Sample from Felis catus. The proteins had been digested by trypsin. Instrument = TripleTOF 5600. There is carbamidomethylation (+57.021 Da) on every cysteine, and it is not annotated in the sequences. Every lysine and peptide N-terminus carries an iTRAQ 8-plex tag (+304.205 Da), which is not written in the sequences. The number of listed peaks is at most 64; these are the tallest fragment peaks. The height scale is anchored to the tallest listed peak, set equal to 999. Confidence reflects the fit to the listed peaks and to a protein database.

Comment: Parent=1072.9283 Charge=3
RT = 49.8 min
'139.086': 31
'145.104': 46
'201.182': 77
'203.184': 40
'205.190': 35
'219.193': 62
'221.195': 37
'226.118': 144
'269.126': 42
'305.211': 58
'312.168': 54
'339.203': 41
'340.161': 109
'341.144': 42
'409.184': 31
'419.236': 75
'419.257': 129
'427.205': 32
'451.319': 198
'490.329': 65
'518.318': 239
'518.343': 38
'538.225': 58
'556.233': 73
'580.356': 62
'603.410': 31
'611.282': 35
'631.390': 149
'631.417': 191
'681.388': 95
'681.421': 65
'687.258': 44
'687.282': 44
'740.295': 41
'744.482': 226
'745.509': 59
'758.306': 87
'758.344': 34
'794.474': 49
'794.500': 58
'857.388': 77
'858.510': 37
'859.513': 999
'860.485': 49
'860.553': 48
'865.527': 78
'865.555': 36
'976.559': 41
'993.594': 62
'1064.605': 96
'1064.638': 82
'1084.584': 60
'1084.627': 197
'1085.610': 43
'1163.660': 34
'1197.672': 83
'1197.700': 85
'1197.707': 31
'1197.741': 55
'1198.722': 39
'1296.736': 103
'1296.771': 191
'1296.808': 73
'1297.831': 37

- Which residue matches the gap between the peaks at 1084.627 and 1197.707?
  Measured gap 113.080 versus residue mass 113.084: a match to leucine or isoleucine (L/I).

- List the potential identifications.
  - NVLLDPQLVPGGGASEMAVAQALTEK 0.99

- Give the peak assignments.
  859.51 is b5, 518.32 is b2, 744.48 is b4, 451.32 is y1, 1084.63 is b7, 1296.77 is b9, 631.42 is b3, 226.12 is int(PQ), 419.26 is b1, 340.16 is int(PGGGA), 1064.64 is y7, 865.53 is y5, 490.33 is a2, 681.42 is y3, 580.36 is y2, 993.59 is y6, 794.50 is y4, 305.21 is tag ion, 341.14 is int(DPQ), 269.13 is int(PGGG), 976.56 is y6-NH3, 339.20 is int(PQL), 1197.71 is b8, 603.41 is a3

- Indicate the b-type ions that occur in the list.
  b1, b2, b3, b4, b5, b7, b8 and b9.